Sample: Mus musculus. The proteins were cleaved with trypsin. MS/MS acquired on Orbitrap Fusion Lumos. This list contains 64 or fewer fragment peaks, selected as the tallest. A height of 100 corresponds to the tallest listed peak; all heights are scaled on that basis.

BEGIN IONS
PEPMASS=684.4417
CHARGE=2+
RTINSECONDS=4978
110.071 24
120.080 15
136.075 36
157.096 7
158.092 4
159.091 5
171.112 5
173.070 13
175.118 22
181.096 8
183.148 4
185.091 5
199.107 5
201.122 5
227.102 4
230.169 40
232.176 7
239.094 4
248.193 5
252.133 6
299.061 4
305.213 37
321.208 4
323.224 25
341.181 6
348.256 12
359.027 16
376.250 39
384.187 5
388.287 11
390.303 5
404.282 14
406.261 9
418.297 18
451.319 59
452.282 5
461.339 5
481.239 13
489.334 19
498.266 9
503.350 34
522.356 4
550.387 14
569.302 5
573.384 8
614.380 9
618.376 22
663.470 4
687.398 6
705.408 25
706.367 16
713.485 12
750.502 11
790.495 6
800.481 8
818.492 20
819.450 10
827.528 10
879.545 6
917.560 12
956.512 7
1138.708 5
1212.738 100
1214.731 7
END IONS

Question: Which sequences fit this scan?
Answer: (tmtpro)-AIESLVK(tmtpro) [99%]

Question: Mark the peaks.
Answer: 451.319 (y1), 550.387 (y2), 663.470 (y3), 750.502 (y4), 879.545 (y5), 376.250 (b1), 489.334 (b2), 618.376 (b3), 705.408 (b4), 818.492 (b5), 917.560 (b6), 687.398 (b4-18), 800.481 (b5-18), 348.256 (a1), 461.339 (a2), 790.495 (a5), 305.213 (tag ion)

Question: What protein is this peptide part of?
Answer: Mothers against decapentaplegic homolog 4 (Smad4, P97471), residues 39 to 45.

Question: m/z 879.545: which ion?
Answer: mz=879.545; ion=y5; description=the last 5 residues (ESLVK), charge 1+

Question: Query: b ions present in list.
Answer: b1, b2, b3, b4, b5 and b6.

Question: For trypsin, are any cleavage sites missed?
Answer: None were missed.